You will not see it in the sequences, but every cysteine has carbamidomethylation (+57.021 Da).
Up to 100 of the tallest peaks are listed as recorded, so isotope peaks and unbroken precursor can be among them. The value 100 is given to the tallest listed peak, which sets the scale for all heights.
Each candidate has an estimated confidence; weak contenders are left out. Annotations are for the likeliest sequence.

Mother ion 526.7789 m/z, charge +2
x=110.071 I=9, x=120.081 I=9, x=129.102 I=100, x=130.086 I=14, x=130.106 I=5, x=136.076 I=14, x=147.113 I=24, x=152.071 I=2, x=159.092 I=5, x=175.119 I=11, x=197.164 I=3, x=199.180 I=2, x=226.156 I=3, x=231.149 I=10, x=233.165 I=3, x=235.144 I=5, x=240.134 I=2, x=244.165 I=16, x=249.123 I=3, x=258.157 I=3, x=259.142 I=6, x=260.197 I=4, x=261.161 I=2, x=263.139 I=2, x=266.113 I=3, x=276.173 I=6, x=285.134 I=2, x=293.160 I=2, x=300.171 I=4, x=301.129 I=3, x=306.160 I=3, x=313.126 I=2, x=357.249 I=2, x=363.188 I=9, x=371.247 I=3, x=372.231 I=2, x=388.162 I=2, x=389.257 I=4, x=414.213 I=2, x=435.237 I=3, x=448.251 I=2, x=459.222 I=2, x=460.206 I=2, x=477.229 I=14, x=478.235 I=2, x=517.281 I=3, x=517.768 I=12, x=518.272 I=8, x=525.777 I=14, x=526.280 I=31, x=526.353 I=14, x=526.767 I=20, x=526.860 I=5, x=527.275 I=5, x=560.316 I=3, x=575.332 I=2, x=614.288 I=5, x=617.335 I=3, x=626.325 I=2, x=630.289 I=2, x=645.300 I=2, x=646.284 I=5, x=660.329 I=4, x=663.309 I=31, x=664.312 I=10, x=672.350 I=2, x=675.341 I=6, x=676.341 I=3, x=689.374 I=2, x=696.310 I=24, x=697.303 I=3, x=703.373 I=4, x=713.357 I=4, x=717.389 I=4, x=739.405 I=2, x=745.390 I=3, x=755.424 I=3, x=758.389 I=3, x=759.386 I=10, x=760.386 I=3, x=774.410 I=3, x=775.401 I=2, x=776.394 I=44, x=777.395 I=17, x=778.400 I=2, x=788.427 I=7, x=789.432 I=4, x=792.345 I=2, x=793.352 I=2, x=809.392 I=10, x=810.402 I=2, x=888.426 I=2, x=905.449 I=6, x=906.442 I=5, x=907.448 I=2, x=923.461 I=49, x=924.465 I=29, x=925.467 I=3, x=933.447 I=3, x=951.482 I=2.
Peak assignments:
y1-18	129.102
y7	923.461
y5	663.309
prec(2+)	526.280
y7 M+1	924.465
y1	147.113
y4	477.229
y1-17	130.086
prec-17(2+)	517.768
y5 M+1	664.312
b6-17	759.386
immonium F	120.081
y3	363.188
prec-17(2+) M+1	518.272
b2-17	259.142
b2	276.173
b7	905.449
immonium W	159.092
y1-18 M+1	130.106
y5-17	646.284
b3	389.257
internal IW	300.171
b2-18	258.157
b6-18	758.389
b6-17 M+1	760.386
b3-18	371.247
y7 M+2	925.467
prec-18(2+)	517.281
internal WN	301.129
internal FI-28	233.165
y4 M+1	478.235
internal FI	261.161
b4	575.332
internal IWN	414.213
b7-17	888.426
b5	689.374
y4-18	459.222
y4-17	460.206
y5-18	645.300
b3-17	372.231
internal WNS	388.162
b5-17	672.350
Candidates:
* KFIWNSEK selected as M+1 [highly likely, 90%]
Mods: none
Chemical formula: C50H74N12O13
Intensity explained: 56%
Bond coverage: 6 of 7
Precursor neutral mass: 1051.543 Da (M+1 peak)

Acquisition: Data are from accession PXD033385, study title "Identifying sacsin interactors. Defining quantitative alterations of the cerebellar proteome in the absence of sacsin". The study covers Homo sapiens and Mus musculus. Experimental condition: strain: C57BL/6; material: cerebellum; genotype: wild type; extract: whole tissue lysate (8 M urea); method: Orbitrap Exploris 480. Proteins were digested with trypsin. The peptide ions were fragmented by HCD.